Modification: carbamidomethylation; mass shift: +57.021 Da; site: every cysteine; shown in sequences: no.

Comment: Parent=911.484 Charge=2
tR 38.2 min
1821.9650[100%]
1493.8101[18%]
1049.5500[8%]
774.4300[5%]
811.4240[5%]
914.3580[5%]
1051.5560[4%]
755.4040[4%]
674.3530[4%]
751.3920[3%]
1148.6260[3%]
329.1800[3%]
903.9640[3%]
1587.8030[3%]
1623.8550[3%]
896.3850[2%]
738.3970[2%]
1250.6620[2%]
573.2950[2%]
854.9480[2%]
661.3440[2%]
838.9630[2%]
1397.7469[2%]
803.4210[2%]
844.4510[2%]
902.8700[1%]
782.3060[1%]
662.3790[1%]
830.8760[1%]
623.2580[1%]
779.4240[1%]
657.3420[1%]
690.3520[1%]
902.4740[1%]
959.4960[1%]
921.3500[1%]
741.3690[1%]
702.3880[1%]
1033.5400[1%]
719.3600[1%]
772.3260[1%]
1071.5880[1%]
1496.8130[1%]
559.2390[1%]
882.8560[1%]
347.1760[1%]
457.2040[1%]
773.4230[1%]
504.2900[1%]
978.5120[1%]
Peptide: LSQPFTVAQVFTGIEGK [0.99]
Modifications: none
Molecular formula: C84H132N20O25
Calculated monoisotopic mass: 1820.9672 Da
Explained intensity: 74%
Organism: Periconia digitata
Precursor neutral mass: 1820.953 Da
Labelled peaks:
329.1800 → b3
573.2950 → b5
674.3530 → b6
690.3520 → y13-NH3^2+
738.3970 → y14-H2O^2+
751.3920 → y7
755.4040 → b7-H2O
773.4230 → b7
811.4240 → y15^2+
844.4510 → b8
854.9480 → y16^2+
902.4740 → p-H2O^2+
978.5120 → y9
1049.5500 → y10
1071.5880 → b10
1148.6260 → y11
1493.8101 → y14
1821.9650 → p

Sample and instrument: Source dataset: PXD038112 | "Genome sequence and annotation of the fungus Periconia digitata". Taxonomy: Periconia digitata. Digestion of the proteins employed trypsin. Instrument: timsTOF Pro.